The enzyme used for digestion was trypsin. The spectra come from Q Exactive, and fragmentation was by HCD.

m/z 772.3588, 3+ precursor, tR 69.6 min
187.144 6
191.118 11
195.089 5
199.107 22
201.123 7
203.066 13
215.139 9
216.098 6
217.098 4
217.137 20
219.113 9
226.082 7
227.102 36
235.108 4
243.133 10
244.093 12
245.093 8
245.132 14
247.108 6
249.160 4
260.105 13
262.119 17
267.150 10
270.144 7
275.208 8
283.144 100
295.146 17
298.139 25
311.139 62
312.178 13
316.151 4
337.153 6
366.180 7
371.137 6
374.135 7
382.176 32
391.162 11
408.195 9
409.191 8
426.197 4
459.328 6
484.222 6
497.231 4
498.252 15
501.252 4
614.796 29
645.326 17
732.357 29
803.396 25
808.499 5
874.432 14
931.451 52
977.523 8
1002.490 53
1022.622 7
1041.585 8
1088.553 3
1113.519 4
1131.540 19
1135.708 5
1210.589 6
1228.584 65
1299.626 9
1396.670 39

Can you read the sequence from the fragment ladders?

With a charge of 3+, the precursor at m/z 772.3588 amounts to 2314.055 Da as a neutral molecule.

The y series is read from the C-terminus and starts from water plus a proton (19.018):
y2 312.178: +293.160 = tentatively H + R, order unknown
y3 498.252: +186.074 = W
y4 645.326: +147.074 = F
y5 732.357: +87.031 = S
y6 803.396: +71.039 = A
y7 874.432: +71.036 = A
y8 931.451: +57.019 = G
y9 1002.490: +71.039 = A
y10 1131.540: +129.050 = E
y11 1228.584: +97.044 = P
y12 1299.626: +71.042 = A
y13 1396.670: +97.044 = P
Last y -> MH+ (whole peptide): 918.39 = an unread stretch

Here is the b series, read from the N-terminus and starting from a proton (1.007):
b2 311.139: +310.132 = tentatively F + Y, order unknown
b3 382.176: +71.037 = A

The complement of y 1396.670 lies 537.22 from b 382.176: an unread stretch

That gives (310.132 Da)A(537.22 Da)PAPEAGAASFW(293.160 Da); these steps do not settle the rest.

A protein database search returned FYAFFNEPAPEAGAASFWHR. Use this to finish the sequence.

FY weighs 310.132, for the gap of 310.132.
FFNE weighs 537.222, for the gap of 537.22.
HR weighs 293.160, for the gap of 293.160.
Calculated mass 2314.060 Da; observed 2314.055 Da.

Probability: 0.99
Fragment annotation: 312.178 -> y2, 498.252 -> y3, 645.326 -> y4, 732.357 -> y5, 803.396 -> y6, 874.432 -> y7, 931.451 -> y8, 1002.490 -> y9, 1131.540 -> y10, 1228.584 -> y11, 614.796 -> y11^2, 1299.626 -> y12, 1396.670 -> y13, 311.139 -> b2, 382.176 -> b3, 1113.519 -> y10-18, 283.144 -> a2, 191.118 -> AF-28 internal, 199.107 -> EP-28 internal, 216.098 -> NE-28 internal, 219.113 -> AF internal, 226.082 -> NE-18 internal, 227.102 -> EP internal, 235.108 -> YA internal, 244.093 -> NE internal, 262.119 -> FN internal, 267.150 -> FF-28 internal, 295.146 -> FF internal, 298.139 -> EPA internal, 366.180 -> AFF internal, 391.162 -> FNE internal, 426.197 -> PEAGA internal